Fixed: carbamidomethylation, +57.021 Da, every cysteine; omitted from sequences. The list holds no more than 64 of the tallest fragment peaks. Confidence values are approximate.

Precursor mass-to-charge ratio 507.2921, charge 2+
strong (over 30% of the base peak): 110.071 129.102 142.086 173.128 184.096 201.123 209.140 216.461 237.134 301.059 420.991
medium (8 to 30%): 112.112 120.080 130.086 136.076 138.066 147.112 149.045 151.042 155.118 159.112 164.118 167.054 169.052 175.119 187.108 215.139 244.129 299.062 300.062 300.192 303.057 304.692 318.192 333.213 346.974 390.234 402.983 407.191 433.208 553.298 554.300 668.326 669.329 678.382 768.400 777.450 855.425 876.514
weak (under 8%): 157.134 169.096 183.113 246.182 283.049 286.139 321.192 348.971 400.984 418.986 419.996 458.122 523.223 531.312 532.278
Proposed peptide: HVVFGK(succ)VK (confidence 0.99)
Mods: succinylation on K6
Molecular formula: C48H76N12O12
Error: -0.9 ppm
Bonds covered: 6 of 7
Protein: Peptidyl-prolyl cis-trans isomerase A (Ppia, P17742)
Location: 126-133
Species: Mus musculus
Residues the ladder does not order: G5-K6
Annotated peaks: imm H (110.071); imm F (120.080); y1-H2O (129.102); y1-NH3 (130.086); y1 (147.112); a2 (209.140); b2 (237.134); y2 (246.182); b3-H2O (318.192); internal-FGK(succ) (433.208); y4 (531.312); internal-VFGK(succ) (532.278); y5 (678.382); b6 (768.400); y6 (777.450); y7 (876.514)

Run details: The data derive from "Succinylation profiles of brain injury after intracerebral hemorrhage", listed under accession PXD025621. The sample was prepared from Mus musculus. The sample: strain: C57BL/6; material: brain tissue; treatment: sham (saline injection); time: 3 days after surgery; extract: succinyllysine-enriched peptides. For digestion, trypsin was used. These are HCD spectra acquired on Q Exactive HF.